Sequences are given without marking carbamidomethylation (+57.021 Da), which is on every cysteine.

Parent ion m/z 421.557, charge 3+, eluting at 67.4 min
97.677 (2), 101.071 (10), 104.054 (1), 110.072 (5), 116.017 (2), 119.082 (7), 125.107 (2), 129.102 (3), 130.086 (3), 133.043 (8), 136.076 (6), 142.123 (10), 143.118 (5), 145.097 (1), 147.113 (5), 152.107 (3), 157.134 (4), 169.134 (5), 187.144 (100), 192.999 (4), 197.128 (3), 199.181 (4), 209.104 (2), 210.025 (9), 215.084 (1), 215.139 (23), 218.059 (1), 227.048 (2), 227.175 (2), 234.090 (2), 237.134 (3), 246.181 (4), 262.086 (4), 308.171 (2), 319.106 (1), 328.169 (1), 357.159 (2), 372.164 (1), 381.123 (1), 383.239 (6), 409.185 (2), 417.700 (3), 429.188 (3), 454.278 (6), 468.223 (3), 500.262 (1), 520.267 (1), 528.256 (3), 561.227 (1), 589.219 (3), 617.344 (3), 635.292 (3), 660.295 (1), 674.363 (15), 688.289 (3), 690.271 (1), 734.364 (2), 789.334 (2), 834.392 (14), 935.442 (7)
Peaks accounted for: 147.113 [y1 +K], 246.181 [y2 +V], 383.239 [y3 +H], 454.278 [y4 +A], 617.344 [y5 +Y], 674.363 [y6 +G], 834.392 [y7 +C], 417.700 [y7(2+)], 935.442 [y8 +T], 468.223 [y8(2+)], 215.139 [b2 +TL], 129.102 [y1-18], 130.086 [y1-17], 409.185 [y7-17(2+)], 197.128 [b2-18], 187.144 [a2], 199.181 [LL-28 internal], 209.104 [AH internal], 218.059 [CG internal], 227.175 [LL internal], 234.090 [TC-28 internal], 237.134 [HV internal], 262.086 [TC internal], 308.171 [AHV internal], 319.106 [TCG internal], 372.164 [YAH internal], 381.123 [CGY internal], 429.188 [GYAH internal], 110.072 [immonium H], 133.043 [immonium C(cam)], 136.076 [immonium Y]
Proposed sequence: TLLTCGYAHVK, probability 99%
Modified residues: only the fixed ones; Elemental formula: C56H91N15O16S; Bonds covered: 9 of 10; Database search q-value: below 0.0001; Species: Leishmania tarentolae; Measured neutral mass: 1261.649 Da

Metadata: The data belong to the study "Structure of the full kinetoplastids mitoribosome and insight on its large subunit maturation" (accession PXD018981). The study's record names Leishmania tarentolae and Trypanosoma cruzi cruzi. Enzymatic digestion was performed using trypsin. Precursors were fragmented using HCD; instrument: Q Exactive.